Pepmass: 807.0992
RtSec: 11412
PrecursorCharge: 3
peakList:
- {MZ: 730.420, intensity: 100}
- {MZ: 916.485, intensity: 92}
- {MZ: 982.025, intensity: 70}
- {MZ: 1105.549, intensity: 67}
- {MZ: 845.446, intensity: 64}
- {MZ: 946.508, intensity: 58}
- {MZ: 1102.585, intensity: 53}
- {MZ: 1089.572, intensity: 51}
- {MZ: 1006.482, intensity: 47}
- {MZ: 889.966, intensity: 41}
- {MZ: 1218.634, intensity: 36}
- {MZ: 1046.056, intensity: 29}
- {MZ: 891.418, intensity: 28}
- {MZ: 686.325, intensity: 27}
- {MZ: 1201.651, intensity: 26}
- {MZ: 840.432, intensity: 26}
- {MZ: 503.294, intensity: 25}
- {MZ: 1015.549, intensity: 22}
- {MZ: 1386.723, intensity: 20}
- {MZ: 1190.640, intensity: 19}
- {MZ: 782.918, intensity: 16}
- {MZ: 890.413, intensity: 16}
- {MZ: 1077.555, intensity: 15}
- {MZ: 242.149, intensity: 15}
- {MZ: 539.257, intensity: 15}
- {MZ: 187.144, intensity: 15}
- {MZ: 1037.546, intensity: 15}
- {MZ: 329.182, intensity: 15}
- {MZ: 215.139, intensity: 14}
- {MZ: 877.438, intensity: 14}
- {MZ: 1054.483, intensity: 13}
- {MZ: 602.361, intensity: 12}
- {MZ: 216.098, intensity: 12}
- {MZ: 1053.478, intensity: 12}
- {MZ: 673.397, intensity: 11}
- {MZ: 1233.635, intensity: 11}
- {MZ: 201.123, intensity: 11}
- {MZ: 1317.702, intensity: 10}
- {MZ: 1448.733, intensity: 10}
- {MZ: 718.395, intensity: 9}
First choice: GALSQALVDEVIVSVADGAVTVQR and a sodium ion in place of a proton (+21.982 Da), position not fixed by the fragments
Conf.: good
Protein match: Large ribosomal subunit protein uL6 (rplF, Q8KAI6)
Residues: 31-54
Species: Chlorobaculum tepidum
Neutral mass: 2418.276 Da
Matched peaks:
mz,ion
201.12,internal LS
216.10,internal SQ
242.15,b(3)
329.18,b(4)
503.29,y(4)
602.36,y(5)
673.40,y(6)
730.42,y(7)
782.92,y(15)²⁺
840.43,y(16)²⁺
845.45,y(8)
889.97,y(17)²⁺
916.49,y(9)
946.51,y(18)²⁺
982.03,y(19)²⁺
1006.48,b(10)
1015.55,y(10)
1037.55,y(20)-NH3²⁺
1046.06,y(20)²⁺
1077.56,a(11)
1089.57,y(21)²⁺
1102.59,y(11)
1105.55,b(11)
1190.64,a(12)
1201.65,y(12)
1218.63,b(12)
1317.70,b(13)
1386.72,b(14)-H2O

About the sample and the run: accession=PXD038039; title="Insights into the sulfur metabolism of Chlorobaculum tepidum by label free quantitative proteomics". Species of origin: Chlorobaculum tepidum TLS. Sample details: material: whole cell lysate; time: 40 hours post incubation. Digestion was done with trypsin. Ion dissociation was performed by HCD.